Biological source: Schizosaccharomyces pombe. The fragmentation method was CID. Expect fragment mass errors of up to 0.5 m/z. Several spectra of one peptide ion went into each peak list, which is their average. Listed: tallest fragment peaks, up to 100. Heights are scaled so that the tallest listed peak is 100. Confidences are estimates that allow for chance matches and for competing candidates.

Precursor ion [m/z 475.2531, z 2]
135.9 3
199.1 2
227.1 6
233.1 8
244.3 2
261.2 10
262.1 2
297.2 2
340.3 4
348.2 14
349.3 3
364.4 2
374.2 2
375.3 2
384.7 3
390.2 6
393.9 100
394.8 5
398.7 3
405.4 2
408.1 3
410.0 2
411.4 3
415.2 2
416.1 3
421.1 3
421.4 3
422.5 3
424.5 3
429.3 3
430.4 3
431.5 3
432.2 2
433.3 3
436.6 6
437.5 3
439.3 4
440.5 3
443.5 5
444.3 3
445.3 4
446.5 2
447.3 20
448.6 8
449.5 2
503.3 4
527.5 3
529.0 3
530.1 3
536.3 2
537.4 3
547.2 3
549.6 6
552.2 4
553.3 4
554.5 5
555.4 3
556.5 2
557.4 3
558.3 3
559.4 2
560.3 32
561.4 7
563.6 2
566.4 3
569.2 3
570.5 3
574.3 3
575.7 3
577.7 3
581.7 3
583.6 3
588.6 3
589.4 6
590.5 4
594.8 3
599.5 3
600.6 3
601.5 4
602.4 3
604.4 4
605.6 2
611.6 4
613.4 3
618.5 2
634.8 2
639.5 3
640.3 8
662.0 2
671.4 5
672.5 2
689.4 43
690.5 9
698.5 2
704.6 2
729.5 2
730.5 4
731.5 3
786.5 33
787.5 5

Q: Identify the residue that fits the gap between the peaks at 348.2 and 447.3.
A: That is a gap of 99.1, so it matches valine (V) (residue mass 99.1).

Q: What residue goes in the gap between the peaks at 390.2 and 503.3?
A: For a gap of 113.1, the match is leucine or isoleucine (L/I), with residue mass 113.1.

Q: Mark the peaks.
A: 348.2 y4, 447.3 y5 +V, 560.3 y6 +L, 689.4 y7 +E, 786.5 y8 +P, 393.9 y8^2, 390.2 b3 +YPE, 503.3 b4 +L, 429.3 y5-H2O, 233.1 a2, 261.2 y3 or b2, 561.4 y6 isotope, 690.5 y7 isotope, 787.5 y8 isotope

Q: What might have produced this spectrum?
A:
  YPELVSGGK	secure

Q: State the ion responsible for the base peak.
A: The ion y8^2 accounts for m/z 393.9: the last 8 residues (PELVSGGK), charge 2+.